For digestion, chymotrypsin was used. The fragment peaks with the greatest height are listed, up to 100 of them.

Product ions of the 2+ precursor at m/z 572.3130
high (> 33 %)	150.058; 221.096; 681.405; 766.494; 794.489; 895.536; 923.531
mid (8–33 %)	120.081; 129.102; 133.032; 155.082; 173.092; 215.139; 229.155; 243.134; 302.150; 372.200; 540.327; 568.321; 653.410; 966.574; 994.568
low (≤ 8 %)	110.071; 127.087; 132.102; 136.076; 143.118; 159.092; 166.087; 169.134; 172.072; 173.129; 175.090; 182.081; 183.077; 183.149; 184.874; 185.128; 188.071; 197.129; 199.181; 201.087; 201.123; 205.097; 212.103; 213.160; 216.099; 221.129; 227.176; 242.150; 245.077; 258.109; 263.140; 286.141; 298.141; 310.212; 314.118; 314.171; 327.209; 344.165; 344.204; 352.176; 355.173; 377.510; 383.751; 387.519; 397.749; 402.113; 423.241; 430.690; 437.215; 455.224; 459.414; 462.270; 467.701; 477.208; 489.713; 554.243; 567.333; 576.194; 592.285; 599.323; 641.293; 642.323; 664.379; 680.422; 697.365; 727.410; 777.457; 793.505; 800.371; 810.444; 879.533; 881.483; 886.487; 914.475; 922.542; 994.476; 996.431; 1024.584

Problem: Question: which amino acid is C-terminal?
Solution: M (methionine).

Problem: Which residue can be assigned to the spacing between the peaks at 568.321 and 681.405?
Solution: Observed 113.084, residue mass 113.084, matched to leucine or isoleucine (L/I).

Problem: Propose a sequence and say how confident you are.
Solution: TNRPVLIEAM
Match confidence: almost certain

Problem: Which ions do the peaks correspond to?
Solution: 150.058 [y1], 169.134 [internal PV-28], 173.092 [internal EA-28], 183.077 [internal EA-18], 197.129 [internal PV], 199.181 [internal LI-28], 201.087 [internal EA], 213.160 [internal VL], 215.139 [internal IE-28], 216.099 [b2], 221.096 [y2], 227.176 [internal LI], 243.134 [internal IE], 310.212 [internal PVL], 314.171 [internal IEA], 344.204 [a3], 355.173 [b3-17], 372.200 [b3], 397.749 [b7^2], 462.270 [b8^2], 540.327 [a5], 568.321 [b5], 653.410 [a6], 664.379 [b6-17], 681.405 [b6], 766.494 [a7], 777.457 [b7-17], 794.489 [b7], 895.536 [a8], 923.531 [b8], 966.574 [a9], 994.568 [b9]